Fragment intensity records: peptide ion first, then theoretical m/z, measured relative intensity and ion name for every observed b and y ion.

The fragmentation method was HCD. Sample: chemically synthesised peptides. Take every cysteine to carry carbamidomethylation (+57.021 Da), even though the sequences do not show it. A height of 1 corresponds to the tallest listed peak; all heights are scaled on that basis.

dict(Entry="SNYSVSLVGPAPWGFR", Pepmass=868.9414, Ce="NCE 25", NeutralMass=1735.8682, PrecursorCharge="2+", peaks=[(175.119, 0.020, "y1+"), (202.082, 0.092, "b2+"), (322.187, 0.011, "y2+"), (365.146, 0.072, "b3+"), (379.209, 0.048, "y3+"), (452.178, 0.047, "b4+"), (493.764, 0.003, "y9++"), (551.246, 0.035, "b5+"), (565.288, 0.004, "y4+"), (593.822, 0.001, "y11++"), (638.278, 0.035, "b6+"), (643.356, 0.002, "y12++"), (662.341, 0.127, "y5+"), (686.872, 0.002, "y13++"), (751.362, 0.056, "b7+"), (768.404, 0.007, "y14++"), (830.431, 0.381, "y7+"), (850.430, 0.078, "b8+"), (887.452, 1.000, "y8+"), (907.452, 0.035, "b9+"), (986.521, 0.391, "y9+"), (1075.542, 0.011, "b11+"), (1099.605, 0.095, "y10+"), (1172.595, 0.002, "b12+"), (1186.637, 0.291, "y11+"), (1285.705, 0.048, "y12+"), (1358.674, 0.004, "b13+"), (1372.737, 0.049, "y13+"), (1415.695, 0.001, "b14+"), (1535.801, 0.008, "y14+"), (1562.764, 0.002, "b15+")])

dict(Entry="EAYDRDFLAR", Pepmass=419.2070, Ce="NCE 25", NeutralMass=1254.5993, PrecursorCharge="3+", peaks=[(123.582, 0.001, "y2++"), (175.119, 0.089, "y1+"), (180.124, 0.036, "y3++"), (201.087, 0.026, "b2+"), (246.156, 0.442, "y2+"), (253.658, 0.015, "y4++"), (318.143, 0.041, "b5++"), (359.240, 0.448, "y3+"), (389.222, 0.302, "y6++"), (446.735, 0.987, "y7++"), (506.309, 0.092, "y4+"), (528.267, 1.000, "y8++"), (563.786, 0.149, "y9++"), (621.336, 0.040, "y5+")])

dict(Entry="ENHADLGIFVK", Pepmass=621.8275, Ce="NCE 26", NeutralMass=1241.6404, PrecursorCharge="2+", peaks=[(147.113, 0.303, "y1+"), (244.093, 0.044, "b2+"), (246.181, 0.214, "y2+"), (381.152, 0.277, "b3+"), (393.250, 0.226, "y3+"), (425.706, 0.026, "b8++"), (452.189, 0.114, "b4+"), (499.241, 0.043, "b9++"), (500.285, 1.000, "y9++"), (506.334, 0.025, "y4+"), (557.306, 0.227, "y10++"), (563.355, 0.138, "y5+"), (567.216, 0.113, "b5+"), (676.439, 0.178, "y6+"), (680.300, 0.081, "b6+"), (737.321, 0.076, "b7+"), (791.466, 0.287, "y7+"), (850.405, 0.202, "b8+"), (862.503, 0.421, "y8+"), (997.474, 0.183, "b9+"), (999.562, 0.117, "y9+"), (1096.542, 0.079, "b10+")])

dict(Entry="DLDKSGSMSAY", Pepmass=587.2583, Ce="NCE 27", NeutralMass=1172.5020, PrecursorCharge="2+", peaks=[(182.081, 1.000, "y1+"), (229.118, 0.200, "b2+"), (253.118, 0.341, "y2+"), (340.150, 0.066, "y3+"), (344.145, 0.048, "b3+"), (417.687, 0.010, "b8++"), (461.203, 0.063, "b9++"), (471.191, 0.011, "y4+"), (472.240, 0.023, "b4+"), (496.721, 0.013, "b10++"), (559.272, 0.036, "b5+"), (615.244, 0.009, "y6+"), (616.294, 0.027, "b6+"), (702.276, 0.017, "y7+"), (703.326, 0.111, "b7+"), (830.371, 0.076, "y8+"), (834.366, 0.169, "b8+"), (921.398, 0.232, "b9+"), (945.398, 0.327, "y9+"), (992.435, 0.317, "b10+")])

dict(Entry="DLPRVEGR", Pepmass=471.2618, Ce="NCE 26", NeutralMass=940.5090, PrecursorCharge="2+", peaks=[(175.119, 0.026, "y1+"), (229.118, 0.020, "b2+"), (232.140, 0.178, "y2+"), (308.680, 0.002, "y5++"), (357.206, 0.112, "y6++"), (361.183, 0.006, "y3+"), (413.748, 1.000, "y7++"), (460.251, 0.021, "y4+"), (482.272, 0.015, "b4+"), (581.341, 0.003, "b5+"), (710.383, 0.125, "b6+"), (713.405, 0.009, "y6+"), (767.405, 0.019, "b7+")])

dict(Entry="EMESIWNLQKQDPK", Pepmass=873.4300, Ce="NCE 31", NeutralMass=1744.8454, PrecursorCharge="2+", peaks=[(147.113, 0.073, "y1+"), (244.166, 1.000, "y2+"), (261.090, 0.091, "b2+"), (359.193, 0.038, "y3+"), (390.133, 0.055, "b3+"), (477.165, 0.069, "b4+"), (487.251, 0.042, "y4+"), (578.809, 0.028, "y9++"), (590.249, 0.026, "b5+"), (615.346, 0.093, "y5+"), (635.351, 0.015, "y10++"), (678.867, 0.036, "y11++"), (743.388, 0.096, "y12++"), (743.405, 0.096, "y6+"), (776.328, 0.024, "b6+"), (800.377, 0.005, "b13++"), (808.909, 0.006, "y13++"), (856.489, 0.083, "y7+"), (890.371, 0.015, "b7+"), (970.532, 0.143, "y8+"), (1003.455, 0.025, "b8+"), (1156.611, 0.235, "y9+"), (1269.695, 0.031, "y10+"), (1356.727, 0.041, "y11+"), (1387.667, 0.019, "b11+"), (1502.694, 0.140, "b12+")])

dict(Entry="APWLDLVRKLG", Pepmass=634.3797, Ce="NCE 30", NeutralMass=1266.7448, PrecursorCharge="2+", peaks=[(169.097, 0.310, "b2+"), (189.123, 0.090, "y2+"), (317.218, 0.065, "y3+"), (355.176, 0.371, "b3+"), (457.295, 0.042, "y8++"), (468.261, 0.124, "b4+"), (473.319, 0.134, "y4+"), (540.322, 0.147, "b9++"), (550.335, 0.338, "y9++"), (572.388, 0.151, "y5+"), (583.287, 0.103, "b5+"), (596.864, 0.312, "b10++"), (598.861, 1.000, "y10++"), (685.472, 0.272, "y6+"), (696.372, 0.036, "b6+"), (795.440, 0.018, "b7+"), (800.499, 0.733, "y7+"), (913.583, 0.591, "y8+"), (951.541, 0.042, "b8+"), (1079.636, 0.037, "b9+"), (1099.662, 0.490, "y9+"), (1196.715, 0.021, "y10+")])

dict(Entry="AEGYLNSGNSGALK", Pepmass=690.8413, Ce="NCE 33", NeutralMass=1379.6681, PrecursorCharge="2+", peaks=[(147.113, 0.133, "y1+"), (201.087, 0.526, "b2+"), (258.108, 0.619, "b3+"), (260.197, 0.101, "y2+"), (331.234, 0.054, "y3+"), (388.255, 0.127, "y4+"), (421.172, 0.125, "b4+"), (475.287, 0.146, "y5+"), (534.256, 0.028, "b5+"), (589.330, 0.070, "y6+"), (646.352, 0.378, "y7+"), (733.384, 0.560, "y8+"), (847.427, 1.000, "y9+"), (960.511, 0.647, "y10+"), (1123.574, 0.065, "y11+"), (1180.596, 0.248, "y12+")])